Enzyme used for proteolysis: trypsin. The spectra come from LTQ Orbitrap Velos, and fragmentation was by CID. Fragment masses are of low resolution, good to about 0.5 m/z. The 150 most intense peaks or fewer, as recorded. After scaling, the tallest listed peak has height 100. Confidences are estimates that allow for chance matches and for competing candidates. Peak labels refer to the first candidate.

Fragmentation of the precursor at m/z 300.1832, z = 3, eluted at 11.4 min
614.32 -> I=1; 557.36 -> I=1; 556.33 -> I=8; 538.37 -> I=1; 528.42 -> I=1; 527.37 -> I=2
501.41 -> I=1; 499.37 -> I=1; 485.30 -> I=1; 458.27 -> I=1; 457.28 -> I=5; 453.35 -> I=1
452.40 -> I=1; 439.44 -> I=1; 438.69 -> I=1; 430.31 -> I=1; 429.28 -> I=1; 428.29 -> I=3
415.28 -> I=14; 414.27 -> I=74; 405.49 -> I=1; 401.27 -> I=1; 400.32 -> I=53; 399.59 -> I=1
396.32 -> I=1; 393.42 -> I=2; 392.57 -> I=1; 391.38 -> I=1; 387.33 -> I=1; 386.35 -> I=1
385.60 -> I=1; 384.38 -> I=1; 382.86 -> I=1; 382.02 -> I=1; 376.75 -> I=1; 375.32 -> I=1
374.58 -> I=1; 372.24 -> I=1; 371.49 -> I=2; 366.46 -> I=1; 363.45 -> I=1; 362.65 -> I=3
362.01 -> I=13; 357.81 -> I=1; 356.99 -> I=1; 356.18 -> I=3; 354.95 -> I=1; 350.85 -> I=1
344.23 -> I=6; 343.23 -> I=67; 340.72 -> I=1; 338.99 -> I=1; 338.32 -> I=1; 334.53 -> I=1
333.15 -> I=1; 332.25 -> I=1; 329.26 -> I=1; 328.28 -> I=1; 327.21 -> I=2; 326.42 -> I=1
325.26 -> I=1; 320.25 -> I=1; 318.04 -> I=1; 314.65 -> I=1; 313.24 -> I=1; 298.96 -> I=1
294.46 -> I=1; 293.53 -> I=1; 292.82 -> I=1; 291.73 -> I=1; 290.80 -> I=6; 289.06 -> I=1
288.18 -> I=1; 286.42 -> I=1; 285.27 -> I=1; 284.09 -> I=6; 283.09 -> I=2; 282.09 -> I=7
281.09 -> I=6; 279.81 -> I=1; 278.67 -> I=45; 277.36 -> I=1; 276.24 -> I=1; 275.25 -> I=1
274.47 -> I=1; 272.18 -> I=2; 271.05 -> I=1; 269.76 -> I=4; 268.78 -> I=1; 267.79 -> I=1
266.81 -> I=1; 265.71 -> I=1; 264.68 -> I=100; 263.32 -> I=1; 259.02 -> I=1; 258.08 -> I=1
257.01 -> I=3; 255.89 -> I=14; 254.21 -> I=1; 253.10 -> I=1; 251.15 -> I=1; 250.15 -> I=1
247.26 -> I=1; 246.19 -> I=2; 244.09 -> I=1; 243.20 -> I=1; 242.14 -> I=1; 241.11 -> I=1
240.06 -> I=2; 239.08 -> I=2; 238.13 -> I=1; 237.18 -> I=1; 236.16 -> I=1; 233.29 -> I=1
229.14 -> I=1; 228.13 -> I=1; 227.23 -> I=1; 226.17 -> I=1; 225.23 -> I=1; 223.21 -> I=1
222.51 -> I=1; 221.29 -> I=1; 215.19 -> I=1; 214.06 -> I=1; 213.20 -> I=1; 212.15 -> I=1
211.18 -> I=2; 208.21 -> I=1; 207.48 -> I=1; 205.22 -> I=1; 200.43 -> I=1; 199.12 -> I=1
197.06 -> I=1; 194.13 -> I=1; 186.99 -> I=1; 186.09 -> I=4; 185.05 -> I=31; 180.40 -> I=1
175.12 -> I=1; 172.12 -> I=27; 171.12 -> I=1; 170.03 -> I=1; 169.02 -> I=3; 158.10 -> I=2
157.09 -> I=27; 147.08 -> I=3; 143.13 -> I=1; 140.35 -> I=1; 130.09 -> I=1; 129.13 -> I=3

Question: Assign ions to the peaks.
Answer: 147.08 (y1 +K); 343.23 (y3 +PV); 172.12 (y3++); 157.09 (b2 +VG); 457.28 (b5 +KDG); 556.33 (b6 +V); 278.67 (b6++); 400.32 (y8++ or b4); 458.27 (b5 M+1); 557.36 (b6 M+1)

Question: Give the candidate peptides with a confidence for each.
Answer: VGKDGVPVK
How sure: 0.99

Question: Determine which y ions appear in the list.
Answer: y1 and y3.

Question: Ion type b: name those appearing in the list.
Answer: b2, b5 and b6.

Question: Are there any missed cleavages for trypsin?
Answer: 1 skipped, after K3.

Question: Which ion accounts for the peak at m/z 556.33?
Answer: The peak at m/z 556.33 is b6: the first 6 residues (VGKDGV), charge 1+.